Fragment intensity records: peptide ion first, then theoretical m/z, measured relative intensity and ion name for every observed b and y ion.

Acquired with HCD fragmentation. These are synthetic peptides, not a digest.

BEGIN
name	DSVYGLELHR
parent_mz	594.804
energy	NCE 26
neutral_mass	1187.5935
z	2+
724.410   100% y6
887.473   90% y7
444.240   81% y7++
302.135   50% b3
493.775   39% y8++
554.305   31% y4
203.066   25% b2
425.262   18% y3
537.291   17% y9++
667.389   17% y5
312.178   16% y2
175.119   16% y1
986.542   7% y8
465.198   7% b4
362.709   7% y6++
522.219   6% b5
1014.489   3% b9
635.304   2% b6
764.346   2% b7
334.198   1% y5++
877.430   1% b8
END

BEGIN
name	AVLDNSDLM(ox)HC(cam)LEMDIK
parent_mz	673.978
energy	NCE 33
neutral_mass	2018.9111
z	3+
260.197   100% y2
171.113   88% b2
147.113   61% y1
868.868   40% y14++
925.410   40% y15++
811.355   29% y13++
1045.480   22% y8
908.422   20% y7
506.264   19% y4
375.224   16% y3
754.333   15% y12++
748.391   12% y6
653.304   10% y10++
284.197   9% b3
1192.516   6% y9
523.244   6% y8++
710.817   6% y11++
596.762   5% y9++
975.445   3% b9
1305.600   2% y10
END

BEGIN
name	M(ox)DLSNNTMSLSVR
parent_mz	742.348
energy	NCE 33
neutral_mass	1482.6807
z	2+
1108.542   100% y10
263.070   89% b2
376.154   59% b3
1021.510   42% y9
561.336   42% y5
361.219   38% y3
175.119   33% y1
793.424   33% y7
692.376   31% y6
907.467   30% y8
1221.626   24% y11
474.303   13% y4
274.187   9% y2
1336.653   7% y12
463.186   7% b4
611.316   5% y11++
577.229   3% b5
END

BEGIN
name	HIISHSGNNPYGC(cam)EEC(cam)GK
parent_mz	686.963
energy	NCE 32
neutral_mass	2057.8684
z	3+
839.302   100% y7
480.736   83% b9++
1099.418   66% y9
251.150   53% b2
550.213   40% y9++
1002.366   39% y8
364.165   36% y3
423.714   30% b8++
960.465   30% b9
529.262   27% b10++
338.182   19% b6++
782.281   18% y6
204.134   16% y2
493.208   14% y4
622.250   14% y5
846.422   14% b8
294.666   13% b5++
904.870   9% y16++
588.325   9% b5
147.113   8% y1
366.693   8% b7++
364.234   7% b3
848.328   6% y15++
451.266   6% b4
607.234   5% y10++
804.812   5% y14++
1213.461   5% y10
675.357   4% b6
1471.558   4% y13
1384.526   4% y12
732.379   4% b7
639.305   3% b12++
1327.504   2% y11
END

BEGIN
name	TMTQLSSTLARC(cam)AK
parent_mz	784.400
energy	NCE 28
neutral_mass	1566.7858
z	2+
993.515   100% y9
668.356   93% y12++
1106.599   38% y10
906.483   27% y8
233.095   20% b2
147.113   17% y1
617.832   16% y11++
1335.705   16% y12
718.403   15% y6
462.202   14% b4
605.319   13% y5
575.286   13% b5
1234.657   12% y11
819.451   10% y7
534.282   9% y4
378.181   9% y3
END

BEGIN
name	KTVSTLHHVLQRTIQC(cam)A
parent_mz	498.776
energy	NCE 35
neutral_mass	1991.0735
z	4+
250.086   100% y2
581.672   78% b15+++
807.976   74% b14++
538.986   59% b14+++
452.754   55% b8++
501.291   47% b13+++
767.441   44% b7
502.288   43% b9++
630.382   18% b6
230.150   16% b2
751.434   15% b13++
467.609   14% b12+++
329.218   8% b3
384.224   7% b7++
622.859   5% b11++
END

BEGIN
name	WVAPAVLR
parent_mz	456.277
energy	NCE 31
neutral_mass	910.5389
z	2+
626.398   100% y6
555.361   61% y5
725.467   29% y7
286.155   22% b2
278.184   14% y5++
175.119   9% y1
458.309   8% y4
357.192   3% b3
387.271   2% y3
313.703   2% y6++
288.203   2% y2
END

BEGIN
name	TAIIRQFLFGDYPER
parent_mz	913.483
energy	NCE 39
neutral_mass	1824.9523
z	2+
564.278   100% y4
1262.689   55% b11
175.119   52% y1
173.092   27% b2
286.176   23% b3
401.214   17% y3
555.361   10% b5
1143.547   8% y9
996.479   7% y8
1271.605   7% y10
883.394   7% y7
943.572   6% b8
736.326   5% y6
683.420   4% b6
830.488   4% b7
399.260   3% b4
304.162   3% y2
1147.662   3% b10
679.305   2% y5
END

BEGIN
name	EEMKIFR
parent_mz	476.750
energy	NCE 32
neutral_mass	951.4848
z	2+
435.271   100% y3
563.366   72% y4
694.407   64% y5
322.187   60% y2
347.707   36% y5++
259.092   33% b2
175.119   28% y1
282.187   14% y4++
823.449   7% y6
412.228   6% y6++
631.312   3% b5
390.133   2% b3
778.380   2% b6
END

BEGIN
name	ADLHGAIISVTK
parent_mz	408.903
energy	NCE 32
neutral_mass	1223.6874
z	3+
248.160   100% y2
434.261   92% y4
565.273   89% b6
494.236   36% b5
678.357   34% b7
147.113   31% y1
547.345   26% y5
463.277   24% y9++
347.229   17% y3
788.488   14% y8
437.214   12% b4
187.071   6% b2
577.332   4% y11++
660.429   2% y6
519.819   2% y10++
274.176   2% y5++
731.466   2% y7
791.441   2% b8
217.634   2% y4++
925.547   2% y9
283.140   1% b6++
300.155   1% b3
219.111   1% b4++
878.473   1% b9
247.622   1% b5++
END